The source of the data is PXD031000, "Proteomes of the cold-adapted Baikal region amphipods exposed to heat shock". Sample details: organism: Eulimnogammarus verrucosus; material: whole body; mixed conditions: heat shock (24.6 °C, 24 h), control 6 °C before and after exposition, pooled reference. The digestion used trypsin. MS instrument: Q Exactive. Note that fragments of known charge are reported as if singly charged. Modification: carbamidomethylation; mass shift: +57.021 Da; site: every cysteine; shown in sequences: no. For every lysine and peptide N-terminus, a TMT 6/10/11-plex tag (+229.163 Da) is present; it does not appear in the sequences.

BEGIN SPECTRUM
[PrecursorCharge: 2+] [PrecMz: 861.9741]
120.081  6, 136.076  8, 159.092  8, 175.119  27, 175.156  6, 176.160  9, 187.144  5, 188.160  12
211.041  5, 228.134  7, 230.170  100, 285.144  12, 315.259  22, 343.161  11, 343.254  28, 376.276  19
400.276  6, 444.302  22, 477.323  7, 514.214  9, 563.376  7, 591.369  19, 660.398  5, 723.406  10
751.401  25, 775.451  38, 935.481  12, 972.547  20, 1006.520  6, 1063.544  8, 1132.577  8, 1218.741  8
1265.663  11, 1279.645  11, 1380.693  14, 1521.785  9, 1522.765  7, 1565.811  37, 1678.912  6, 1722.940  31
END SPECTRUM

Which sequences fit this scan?
LTFCPTNLGTTIR
Posterior probability: 99%

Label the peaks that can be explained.
175.119 y1+
660.398 y6+
972.547 y9+
1132.577 y10+
1279.645 y11+
1380.693 y12+
343.254 b1+
444.302 b2+
591.369 b3+
751.401 b4+
1063.544 b7+
315.259 a1+
563.376 a3+
723.406 a4+
1722.940 prec+
120.081 imm. F
230.170 cleaved tag